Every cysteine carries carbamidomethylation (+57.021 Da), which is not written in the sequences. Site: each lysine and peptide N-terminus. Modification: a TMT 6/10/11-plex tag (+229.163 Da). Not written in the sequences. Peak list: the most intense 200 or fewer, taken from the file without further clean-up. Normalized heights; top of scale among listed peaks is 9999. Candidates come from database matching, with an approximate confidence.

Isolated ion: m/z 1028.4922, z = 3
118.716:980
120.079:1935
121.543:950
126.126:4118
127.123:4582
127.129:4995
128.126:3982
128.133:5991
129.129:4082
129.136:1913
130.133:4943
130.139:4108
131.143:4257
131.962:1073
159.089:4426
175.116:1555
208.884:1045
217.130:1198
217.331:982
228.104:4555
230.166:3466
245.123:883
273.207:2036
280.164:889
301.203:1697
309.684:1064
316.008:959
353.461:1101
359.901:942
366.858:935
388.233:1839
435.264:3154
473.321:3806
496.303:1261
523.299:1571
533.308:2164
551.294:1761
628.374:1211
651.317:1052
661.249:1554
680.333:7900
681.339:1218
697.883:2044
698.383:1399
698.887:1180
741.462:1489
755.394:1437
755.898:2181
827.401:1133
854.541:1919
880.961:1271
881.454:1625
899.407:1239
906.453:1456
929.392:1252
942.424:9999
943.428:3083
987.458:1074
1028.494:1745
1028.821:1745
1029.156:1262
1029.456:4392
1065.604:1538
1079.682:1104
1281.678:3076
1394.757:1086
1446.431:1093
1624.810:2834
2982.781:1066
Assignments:
175.116 → y1
435.264 → y3
1065.604 → y7
533.308 → y7(2+)
1281.678 → y9
1394.757 → y10
697.883 → y10(2+)
755.394 → y11(2+)
1624.810 → y12
301.203 → b1
388.233 → b2
551.294 → b3
680.333 → b4
827.401 → b5
942.424 → b6
273.207 → a1
523.299 → a3
1028.494 → precursor(3+)
217.130 → internal PF-CO
245.123 → internal PF
661.249 → internal PFWDD
120.079 → Imm-F
159.089 → Imm-W
230.166 → intact tag
126.126 → reporter ion
127.123 → reporter ion
127.129 → reporter ion
128.126 → reporter ion
128.133 → reporter ion
129.129 → reporter ion
129.136 → reporter ion
130.133 → reporter ion
130.139 → reporter ion
131.143 → reporter ion
681.339 → b4 isotope
698.383 → y10(2+) isotope
698.887 → y10(2+) 2nd isotope
755.898 → y11(2+) isotope
943.428 → b6 isotope
1028.821 → precursor(3+) isotope
1029.156 → precursor(3+) 2nd isotope
Possible sequences: {"ASYEFDSPFWDDISESAKDFIR": 0.99}
Calculated mass: 3082.4966 Da
Precursor mass error: -13.5 ppm
Share of listed intensity explained: 74%
Bond coverage: 13 of 21
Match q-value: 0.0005
Source protein: Calcium/calmodulin-dependent protein kinase type 1B (Pnck, Q9QYK9)
Residues: 227-248
Precursor neutral mass: 3082.455 Da
Order not shown by the fragments: S7-W10, S14-E15, S16-D19, F20-I21

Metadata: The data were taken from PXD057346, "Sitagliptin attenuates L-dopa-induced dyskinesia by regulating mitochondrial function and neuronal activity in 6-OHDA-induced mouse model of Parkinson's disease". Derived from Mus musculus. Sample conditions: run type: fraction series; material: striatum; mixed conditions: vehicle + L-dopa and sitagliptin + L-dopa; fraction: fraction 01. The protein sample was treated with trypsin for digestion. Instrument and fragmentation method: Orbitrap Exploris 240, HCD.